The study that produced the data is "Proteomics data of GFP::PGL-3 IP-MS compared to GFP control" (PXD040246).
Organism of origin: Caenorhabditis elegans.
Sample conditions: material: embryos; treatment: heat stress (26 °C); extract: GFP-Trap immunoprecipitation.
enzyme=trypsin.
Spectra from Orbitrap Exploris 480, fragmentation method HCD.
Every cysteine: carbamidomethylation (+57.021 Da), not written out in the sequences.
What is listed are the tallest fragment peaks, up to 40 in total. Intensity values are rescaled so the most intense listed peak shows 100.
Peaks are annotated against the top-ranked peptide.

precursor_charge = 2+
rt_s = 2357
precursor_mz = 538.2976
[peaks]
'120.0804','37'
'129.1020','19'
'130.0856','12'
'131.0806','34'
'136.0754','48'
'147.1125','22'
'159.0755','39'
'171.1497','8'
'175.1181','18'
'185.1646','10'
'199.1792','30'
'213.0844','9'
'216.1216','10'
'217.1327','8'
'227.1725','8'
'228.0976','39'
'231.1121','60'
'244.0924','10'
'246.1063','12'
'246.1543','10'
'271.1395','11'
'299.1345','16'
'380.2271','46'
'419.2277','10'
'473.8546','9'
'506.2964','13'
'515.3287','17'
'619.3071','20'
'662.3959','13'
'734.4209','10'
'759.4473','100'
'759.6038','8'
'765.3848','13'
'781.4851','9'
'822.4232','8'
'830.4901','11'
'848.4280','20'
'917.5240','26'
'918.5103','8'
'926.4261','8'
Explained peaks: y1 +R = 175.1181, y5 = 515.3287, y6 +F = 662.3959, y7 +P = 759.4473, y7++ = 380.2271, y8 +A = 830.4901, y9 +S = 917.5240, b2 +SA = 159.0755, b3 +S = 246.1063, b3-H2O = 228.0976, b4-H2O = 299.1345, a2 = 131.0806, imm(F) = 120.0804
Hits:
1) SASAPFAGVIR: secure, 99%
Monoisotopic mass: 1074.5822 Da; Matched intensity: 50%; Cleavages seen: 6 of 10; Precursor neutral mass: 1074.581 Da